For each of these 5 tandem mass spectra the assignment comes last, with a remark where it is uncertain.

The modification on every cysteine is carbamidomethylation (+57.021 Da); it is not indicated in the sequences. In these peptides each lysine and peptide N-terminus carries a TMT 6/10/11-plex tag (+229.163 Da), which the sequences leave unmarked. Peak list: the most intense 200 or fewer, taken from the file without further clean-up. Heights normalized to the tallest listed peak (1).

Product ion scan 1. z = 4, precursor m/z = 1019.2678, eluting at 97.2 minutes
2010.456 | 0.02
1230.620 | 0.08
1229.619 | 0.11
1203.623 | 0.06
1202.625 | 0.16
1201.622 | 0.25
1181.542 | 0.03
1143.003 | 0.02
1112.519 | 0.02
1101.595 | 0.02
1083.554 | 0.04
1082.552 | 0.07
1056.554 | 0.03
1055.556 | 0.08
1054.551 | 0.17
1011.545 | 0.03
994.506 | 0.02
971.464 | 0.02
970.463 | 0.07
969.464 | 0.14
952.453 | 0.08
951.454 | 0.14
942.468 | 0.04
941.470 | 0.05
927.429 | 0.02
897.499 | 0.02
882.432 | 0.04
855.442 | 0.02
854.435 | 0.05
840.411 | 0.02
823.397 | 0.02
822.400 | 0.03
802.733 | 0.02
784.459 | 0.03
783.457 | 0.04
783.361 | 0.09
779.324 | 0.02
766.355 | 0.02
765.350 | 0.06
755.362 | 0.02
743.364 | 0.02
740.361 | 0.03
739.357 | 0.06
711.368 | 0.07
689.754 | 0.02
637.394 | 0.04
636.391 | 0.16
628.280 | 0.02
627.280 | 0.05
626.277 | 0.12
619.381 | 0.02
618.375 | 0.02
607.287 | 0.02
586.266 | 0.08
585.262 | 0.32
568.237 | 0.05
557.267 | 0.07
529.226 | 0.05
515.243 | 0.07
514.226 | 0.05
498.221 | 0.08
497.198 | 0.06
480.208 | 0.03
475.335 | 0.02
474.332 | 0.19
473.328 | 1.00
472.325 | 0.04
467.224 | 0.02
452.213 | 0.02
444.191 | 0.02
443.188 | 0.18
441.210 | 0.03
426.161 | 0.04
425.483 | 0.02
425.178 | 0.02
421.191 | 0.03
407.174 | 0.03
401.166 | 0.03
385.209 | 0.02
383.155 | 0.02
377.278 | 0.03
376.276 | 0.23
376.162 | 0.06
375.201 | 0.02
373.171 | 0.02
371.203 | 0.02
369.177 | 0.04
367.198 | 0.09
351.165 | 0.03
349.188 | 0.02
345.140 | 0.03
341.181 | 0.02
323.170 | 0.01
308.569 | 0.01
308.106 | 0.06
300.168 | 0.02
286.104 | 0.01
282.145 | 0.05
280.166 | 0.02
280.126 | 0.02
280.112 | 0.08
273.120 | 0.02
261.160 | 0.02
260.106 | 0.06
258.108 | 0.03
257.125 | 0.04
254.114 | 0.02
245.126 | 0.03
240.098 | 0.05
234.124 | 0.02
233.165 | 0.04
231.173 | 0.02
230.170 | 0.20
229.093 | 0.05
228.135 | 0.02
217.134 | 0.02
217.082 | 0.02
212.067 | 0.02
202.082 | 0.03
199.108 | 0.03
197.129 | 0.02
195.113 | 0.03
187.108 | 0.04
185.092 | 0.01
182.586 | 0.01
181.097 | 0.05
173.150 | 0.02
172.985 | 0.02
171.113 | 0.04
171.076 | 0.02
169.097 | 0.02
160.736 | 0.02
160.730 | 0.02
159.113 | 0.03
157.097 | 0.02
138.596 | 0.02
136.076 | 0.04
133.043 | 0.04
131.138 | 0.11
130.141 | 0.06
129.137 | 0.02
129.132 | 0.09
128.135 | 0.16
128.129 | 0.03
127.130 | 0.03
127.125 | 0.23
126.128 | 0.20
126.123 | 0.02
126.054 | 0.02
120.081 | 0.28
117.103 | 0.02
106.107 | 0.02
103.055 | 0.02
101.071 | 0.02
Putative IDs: none found
Neutral mass: 4073.042 Da

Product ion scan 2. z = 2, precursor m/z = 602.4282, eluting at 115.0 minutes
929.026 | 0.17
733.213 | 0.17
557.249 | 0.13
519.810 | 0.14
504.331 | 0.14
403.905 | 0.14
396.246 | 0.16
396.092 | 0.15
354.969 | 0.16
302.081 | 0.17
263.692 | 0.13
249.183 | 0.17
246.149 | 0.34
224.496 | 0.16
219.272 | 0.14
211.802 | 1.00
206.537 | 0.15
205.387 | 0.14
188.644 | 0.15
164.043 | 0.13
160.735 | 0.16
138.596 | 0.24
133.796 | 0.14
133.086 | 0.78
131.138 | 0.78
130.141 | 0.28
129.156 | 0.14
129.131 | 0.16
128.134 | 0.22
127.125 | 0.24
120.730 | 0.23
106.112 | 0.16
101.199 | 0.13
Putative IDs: no peptide assigned
Neutral mass: 1202.842 Da

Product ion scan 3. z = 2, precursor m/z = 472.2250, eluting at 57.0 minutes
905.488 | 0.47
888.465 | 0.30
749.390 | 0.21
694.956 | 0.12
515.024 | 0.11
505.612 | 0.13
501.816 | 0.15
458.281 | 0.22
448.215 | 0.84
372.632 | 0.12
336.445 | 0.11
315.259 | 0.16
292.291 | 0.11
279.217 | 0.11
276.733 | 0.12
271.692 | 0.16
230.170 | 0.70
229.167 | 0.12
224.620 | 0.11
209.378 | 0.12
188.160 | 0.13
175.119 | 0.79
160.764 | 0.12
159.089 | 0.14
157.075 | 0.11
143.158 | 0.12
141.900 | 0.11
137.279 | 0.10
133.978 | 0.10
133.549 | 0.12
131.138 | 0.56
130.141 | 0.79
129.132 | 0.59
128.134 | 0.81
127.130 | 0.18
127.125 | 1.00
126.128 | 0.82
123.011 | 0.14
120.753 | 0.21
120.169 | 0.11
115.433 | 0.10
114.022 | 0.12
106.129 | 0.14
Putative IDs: unassigned
Neutral mass: 942.435 Da

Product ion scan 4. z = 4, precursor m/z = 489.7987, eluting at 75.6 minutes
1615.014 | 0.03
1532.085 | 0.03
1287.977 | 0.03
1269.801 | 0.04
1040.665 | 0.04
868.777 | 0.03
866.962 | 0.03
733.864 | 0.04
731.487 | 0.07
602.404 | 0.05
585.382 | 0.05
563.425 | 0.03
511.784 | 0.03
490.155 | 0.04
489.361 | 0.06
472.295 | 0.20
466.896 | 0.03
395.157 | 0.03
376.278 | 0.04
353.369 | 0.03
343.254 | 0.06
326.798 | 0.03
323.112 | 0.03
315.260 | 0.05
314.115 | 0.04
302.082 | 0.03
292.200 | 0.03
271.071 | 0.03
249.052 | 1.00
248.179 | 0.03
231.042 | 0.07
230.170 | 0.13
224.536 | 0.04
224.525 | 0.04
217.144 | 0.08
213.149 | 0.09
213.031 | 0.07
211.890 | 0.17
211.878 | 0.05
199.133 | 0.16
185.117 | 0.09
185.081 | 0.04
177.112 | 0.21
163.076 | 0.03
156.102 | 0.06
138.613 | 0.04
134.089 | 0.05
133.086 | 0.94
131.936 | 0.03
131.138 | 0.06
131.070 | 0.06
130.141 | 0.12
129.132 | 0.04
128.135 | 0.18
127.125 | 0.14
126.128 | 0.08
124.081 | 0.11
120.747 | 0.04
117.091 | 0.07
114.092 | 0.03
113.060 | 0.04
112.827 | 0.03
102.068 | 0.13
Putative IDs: none found
Neutral mass: 1955.166 Da

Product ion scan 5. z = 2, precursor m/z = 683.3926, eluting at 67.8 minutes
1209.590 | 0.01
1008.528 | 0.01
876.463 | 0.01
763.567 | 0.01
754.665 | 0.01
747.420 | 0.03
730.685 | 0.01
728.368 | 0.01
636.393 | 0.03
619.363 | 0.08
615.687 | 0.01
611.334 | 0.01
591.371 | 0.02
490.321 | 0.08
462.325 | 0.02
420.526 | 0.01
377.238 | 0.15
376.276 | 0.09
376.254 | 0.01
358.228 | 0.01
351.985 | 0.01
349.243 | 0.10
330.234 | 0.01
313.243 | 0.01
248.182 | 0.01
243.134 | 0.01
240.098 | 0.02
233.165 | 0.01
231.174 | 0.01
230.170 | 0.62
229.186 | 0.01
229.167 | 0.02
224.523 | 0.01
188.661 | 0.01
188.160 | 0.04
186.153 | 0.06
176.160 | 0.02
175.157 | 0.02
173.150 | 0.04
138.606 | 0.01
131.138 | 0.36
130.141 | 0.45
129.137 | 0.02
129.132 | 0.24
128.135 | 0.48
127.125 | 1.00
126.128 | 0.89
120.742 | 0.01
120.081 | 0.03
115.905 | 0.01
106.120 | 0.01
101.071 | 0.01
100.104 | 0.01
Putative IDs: not identified
Neutral mass: 1364.771 Da

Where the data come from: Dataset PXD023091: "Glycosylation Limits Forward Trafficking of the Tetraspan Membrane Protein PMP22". The sample originates from Homo sapiens. Sample conditions: strain: HEK293; material: cell lysate; treatment: anti-myc co-immunoprecipitation (PMP22 bait); extract: anti-myc immunoprecipitate; method: TMT 6-plex, MudPIT LC-MS/MS. The digest was prepared with trypsin. Dissociation method: HCD.